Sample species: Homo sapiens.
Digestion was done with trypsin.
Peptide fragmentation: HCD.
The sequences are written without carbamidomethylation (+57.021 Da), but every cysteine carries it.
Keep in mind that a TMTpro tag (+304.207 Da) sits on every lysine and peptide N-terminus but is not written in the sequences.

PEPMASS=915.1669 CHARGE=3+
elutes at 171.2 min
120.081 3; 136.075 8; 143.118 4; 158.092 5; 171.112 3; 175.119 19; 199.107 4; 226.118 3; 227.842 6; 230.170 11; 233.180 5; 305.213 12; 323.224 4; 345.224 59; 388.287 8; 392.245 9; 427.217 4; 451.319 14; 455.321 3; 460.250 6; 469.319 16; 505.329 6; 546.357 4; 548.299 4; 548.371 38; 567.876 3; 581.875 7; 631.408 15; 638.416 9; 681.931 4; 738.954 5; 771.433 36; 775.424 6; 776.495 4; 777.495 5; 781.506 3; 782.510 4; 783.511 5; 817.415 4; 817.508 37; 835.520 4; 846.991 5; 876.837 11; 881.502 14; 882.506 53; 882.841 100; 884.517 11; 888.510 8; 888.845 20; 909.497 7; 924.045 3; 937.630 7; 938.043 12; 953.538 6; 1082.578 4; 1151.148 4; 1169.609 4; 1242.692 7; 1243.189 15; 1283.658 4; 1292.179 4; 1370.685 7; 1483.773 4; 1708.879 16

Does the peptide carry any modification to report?
Yes. To report: phosphorylation on S12.

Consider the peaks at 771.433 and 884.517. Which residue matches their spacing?
The interval measures 113.084 and matches leucine or isoleucine (L/I), residue mass 113.084.

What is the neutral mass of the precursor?
2742.479 Da, the result of (m/z minus 1.00728) times 3.

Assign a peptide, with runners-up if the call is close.
SLKPGALSNSES[Phospho]IPTIDGLR (prob. 98%)

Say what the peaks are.
y1 (175.12), y3 (345.22), y4 (460.25), y7 (771.43), y8 (884.52), b1 (392.25), b2 (505.33), b3 (937.63), b3²⁺ (469.32), b5²⁺ (546.36), b6²⁺ (581.88), b7²⁺ (638.42), b8²⁺ (681.93), b9²⁺ (738.95), b11²⁺ (846.99), y1-NH3 (158.09), y9-H3PO4 (953.54), y10-H3PO4 (1082.58), y11-H3PO4 (1169.61), y12-H3PO4 (1283.66), y13-H3PO4 (1370.69), y14-H3PO4 (1483.77), y17-H3PO4 (1708.88), b12-H3PO4²⁺ (881.50), b13-H3PO4²⁺ (938.04), b17-H3PO4²⁺ (1151.15), precursor-H3PO4³⁺ (882.51), precursor-NH3³⁺ (909.50), internal GL-CO (143.12), internal GL (171.11), internal PT (199.11), internal PGA (226.12), internal PTID (427.22), cleaved tag (305.21), precursor-H3PO4³⁺ M+1 (882.84)